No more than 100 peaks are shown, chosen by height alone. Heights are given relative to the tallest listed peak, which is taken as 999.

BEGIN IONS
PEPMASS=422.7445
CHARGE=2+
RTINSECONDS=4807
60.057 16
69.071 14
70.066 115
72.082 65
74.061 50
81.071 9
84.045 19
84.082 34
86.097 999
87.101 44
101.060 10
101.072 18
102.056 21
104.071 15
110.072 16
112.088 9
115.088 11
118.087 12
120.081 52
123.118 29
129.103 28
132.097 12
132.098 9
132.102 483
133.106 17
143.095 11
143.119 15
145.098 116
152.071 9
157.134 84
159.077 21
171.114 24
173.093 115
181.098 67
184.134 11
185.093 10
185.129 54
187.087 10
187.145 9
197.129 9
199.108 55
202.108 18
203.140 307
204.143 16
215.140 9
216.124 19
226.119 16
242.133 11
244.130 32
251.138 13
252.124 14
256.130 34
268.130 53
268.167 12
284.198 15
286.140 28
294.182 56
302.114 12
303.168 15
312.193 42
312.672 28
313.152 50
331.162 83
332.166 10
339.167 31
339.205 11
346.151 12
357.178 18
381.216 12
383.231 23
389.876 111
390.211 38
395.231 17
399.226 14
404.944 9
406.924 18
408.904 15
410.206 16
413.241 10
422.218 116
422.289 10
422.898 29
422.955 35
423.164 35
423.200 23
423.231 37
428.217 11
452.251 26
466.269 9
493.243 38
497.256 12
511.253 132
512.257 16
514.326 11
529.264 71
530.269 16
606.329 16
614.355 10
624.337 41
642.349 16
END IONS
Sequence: TAASPTIAL - 0.99
PTMs: none | Chemical formula: C37H65N9O13 | Theoretical neutral mass: 843.4702 Da | Error: +5.0 ppm | Share of listed intensity explained: 71% | Bond coverage: 7 of 8 | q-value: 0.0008 | From protein: Protein scribble homolog (SCRIB, Q14160) | Location: 936-944
Fragment matches:
| m/z | ion |
|---|---|
| 70.07 | immonium P |
| 74.06 | a1 |
| 86.10 | immonium L/I |
| 87.10 | immonium L/I M+1 |
| 132.10 | y1 |
| 133.11 | y1 M+1 |
| 145.10 | a2 |
| 159.08 | AS internal |
| 171.11 | PT-CO internal |
| 173.09 | b2 |
| 181.10 | PT-H2O internal |
| 185.09 | SP internal |
| 185.13 | y2-H2O |
| 187.15 | TI-CO internal |
| 197.13 | TI-H2O internal |
| 199.11 | PT internal |
| 203.14 | y2 |
| 204.14 | y2 M+1 |
| 215.14 | TI internal |
| 226.12 | b3-H2O |
| 244.13 | b3 |
| 256.13 | ASP internal |
| 268.13 | SPT-H2O internal |
| 286.14 | SPT internal |
| 294.18 | PTI-H2O internal |
| 303.17 | a4 |
| 312.19 | PTI internal |
| 313.15 | b4-H2O |
| 331.16 | b4 |
| 332.17 | b4 M+1 |
| 357.18 | ASPT internal |
| 383.23 | PTIA internal |
| 399.23 | SPTI internal |
| 410.21 | b5-H2O |
| 428.22 | b5 |
| 511.25 | b6-H2O |
| 512.26 | b6-H2O M+1 |
| 514.33 | y5 |
| 529.26 | b6 |
| 530.27 | b6 M+1 |
| 614.36 | a7 |
| 624.34 | b7-H2O |
| 642.35 | b7 |

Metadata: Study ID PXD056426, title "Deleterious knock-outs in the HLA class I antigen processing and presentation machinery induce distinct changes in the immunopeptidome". Species sampled: Homo sapiens. The study examines how knocking out single genes of the HLA class I antigen processing and presentation machinery (B2M, TAP1, TAP2, TAPBP, IRF2, PDIA3, ERAP1, GANAB, SPPL3, CANX, CALR) in isogenic HAP1 cells changes the presented immunopeptidome compared with wild type cells. Three biological replicates per clone were immunoprecipitated for HLA-I peptides and measured by DDA and DIA, alongside shotgun proteomics. Protease: none. The peptide ions were fragmented by HCD; the mass spectrometer was Q Exactive HF.